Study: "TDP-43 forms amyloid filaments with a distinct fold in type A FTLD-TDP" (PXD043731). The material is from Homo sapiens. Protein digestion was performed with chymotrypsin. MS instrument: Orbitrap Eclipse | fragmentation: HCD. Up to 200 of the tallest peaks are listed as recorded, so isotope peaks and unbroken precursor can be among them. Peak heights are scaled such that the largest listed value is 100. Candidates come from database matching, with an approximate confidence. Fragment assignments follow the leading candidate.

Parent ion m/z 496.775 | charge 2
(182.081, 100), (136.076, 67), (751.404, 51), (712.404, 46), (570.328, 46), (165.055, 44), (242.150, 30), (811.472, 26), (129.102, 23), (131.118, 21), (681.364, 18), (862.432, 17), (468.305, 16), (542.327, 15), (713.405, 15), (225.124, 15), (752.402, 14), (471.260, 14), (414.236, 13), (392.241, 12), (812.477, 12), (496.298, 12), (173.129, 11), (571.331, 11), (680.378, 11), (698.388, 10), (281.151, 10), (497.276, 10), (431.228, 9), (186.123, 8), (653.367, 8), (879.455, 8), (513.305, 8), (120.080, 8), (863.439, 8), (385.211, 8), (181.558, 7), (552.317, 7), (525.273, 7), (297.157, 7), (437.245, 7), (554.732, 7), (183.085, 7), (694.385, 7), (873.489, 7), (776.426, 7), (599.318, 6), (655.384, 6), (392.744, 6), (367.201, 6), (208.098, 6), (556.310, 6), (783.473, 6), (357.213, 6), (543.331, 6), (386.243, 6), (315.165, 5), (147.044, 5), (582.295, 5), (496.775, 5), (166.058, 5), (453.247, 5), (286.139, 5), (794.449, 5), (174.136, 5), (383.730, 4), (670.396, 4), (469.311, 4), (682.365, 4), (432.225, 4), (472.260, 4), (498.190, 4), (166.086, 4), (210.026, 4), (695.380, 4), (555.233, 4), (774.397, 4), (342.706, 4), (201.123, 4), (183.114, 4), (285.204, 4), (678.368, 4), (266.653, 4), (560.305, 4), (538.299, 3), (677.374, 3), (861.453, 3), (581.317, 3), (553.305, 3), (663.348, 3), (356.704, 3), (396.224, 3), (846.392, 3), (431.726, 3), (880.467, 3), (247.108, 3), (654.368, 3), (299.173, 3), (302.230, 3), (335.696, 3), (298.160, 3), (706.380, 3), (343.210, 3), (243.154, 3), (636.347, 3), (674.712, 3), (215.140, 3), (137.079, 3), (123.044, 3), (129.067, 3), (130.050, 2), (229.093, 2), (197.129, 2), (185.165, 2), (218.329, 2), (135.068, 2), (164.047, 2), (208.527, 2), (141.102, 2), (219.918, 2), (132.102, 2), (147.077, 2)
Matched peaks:
182.08 → y1
136.08 → imm Y
751.40 → y7
712.40 → b7
242.15 → b2
811.47 → b8
862.43 → y8-NH3
713.41 → b7 M+1
225.12 → b2-NH3
752.40 → y7 M+1
414.24 → int. GKEV
812.48 → b8 M+1
281.15 → y2
431.23 → y8-H2O++
186.12 → int. GK
879.46 → y8
863.44 → y8-NH3 M+1
385.21 → int. EVGV
297.16 → int. GKE-H2O
437.25 → y4
183.09 → y1 M+1
694.39 → y6
655.38 → b6
367.20 → y7-H2O++
556.31 → b5
783.47 → a8
357.21 → int. KEV
315.17 → int. GKE
496.78 → parent++
286.14 → int. EVG
794.45 → b8-NH3
538.30 → b5-H2O
861.45 → y8-H2O
356.70 → b7++
431.73 → y8-H2O++ M+1
299.17 → b3
298.16 → int. GKE-H2O M+1
243.15 → b2 M+1
137.08 → imm Y M+1
Rank 1: LQGKEVGVY - firm
Mods: none; Chemical formula: C45H73N11O14; Calculated mass: 991.5338 Da; Explained intensity: 50%; Bond coverage: 7 of 8; Source protein: Malate dehydrogenase, cytoplasmic (MDH1, P40925); Protein's organism: Homo sapiens; Measured neutral mass: 991.535 Da; Peptide ends: one end was not made by the enzyme